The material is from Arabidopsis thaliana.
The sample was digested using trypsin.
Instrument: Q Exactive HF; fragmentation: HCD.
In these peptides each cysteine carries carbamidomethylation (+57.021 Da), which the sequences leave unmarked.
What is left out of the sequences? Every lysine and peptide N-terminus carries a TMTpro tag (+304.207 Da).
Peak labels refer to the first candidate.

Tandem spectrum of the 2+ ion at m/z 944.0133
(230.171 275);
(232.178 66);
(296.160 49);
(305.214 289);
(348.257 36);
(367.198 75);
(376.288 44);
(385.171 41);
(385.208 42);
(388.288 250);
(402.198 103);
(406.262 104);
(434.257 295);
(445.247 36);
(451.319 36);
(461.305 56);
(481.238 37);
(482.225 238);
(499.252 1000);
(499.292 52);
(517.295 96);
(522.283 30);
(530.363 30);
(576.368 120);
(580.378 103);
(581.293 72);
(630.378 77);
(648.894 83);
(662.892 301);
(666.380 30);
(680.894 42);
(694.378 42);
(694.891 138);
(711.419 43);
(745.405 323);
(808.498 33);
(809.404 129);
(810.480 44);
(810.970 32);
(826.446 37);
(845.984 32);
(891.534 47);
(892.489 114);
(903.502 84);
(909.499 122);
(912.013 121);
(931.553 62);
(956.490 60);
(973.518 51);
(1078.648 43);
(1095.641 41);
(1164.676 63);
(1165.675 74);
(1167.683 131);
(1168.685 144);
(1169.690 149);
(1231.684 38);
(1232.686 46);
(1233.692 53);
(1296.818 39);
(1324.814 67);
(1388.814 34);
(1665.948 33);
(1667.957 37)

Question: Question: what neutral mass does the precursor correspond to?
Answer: (m/z − 1.00728) × 2 = 1886.012 Da.

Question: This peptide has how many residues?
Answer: Residues: 11.

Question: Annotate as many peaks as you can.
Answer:
296.16  int PPT
305.21  whole tag
367.20  int PPTA
385.17  y4-NH3
402.20  y4
406.26  a1
434.26  b1
481.24  y5-H2O
482.23  y5-NH3
499.25  y5
517.30  b2-CH4SO
581.29  b2
630.38  b3-CH4SO
666.38  a3
694.38  b3
694.89  b6(2+)
745.41  b4-CH4SO
809.40  b4
912.01  precursor-CH4SO(2+)
931.55  y6

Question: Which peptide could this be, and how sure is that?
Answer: EM[Oxidation]IDFKPPTAN
Confidence in the match: 99%
Lower-ranked matches: none

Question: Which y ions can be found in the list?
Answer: y4, y5 and y6.

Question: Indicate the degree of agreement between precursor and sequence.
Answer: The error is +0.8 ppm relative to the theoretical m/z of 944.0125.

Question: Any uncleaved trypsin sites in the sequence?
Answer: No.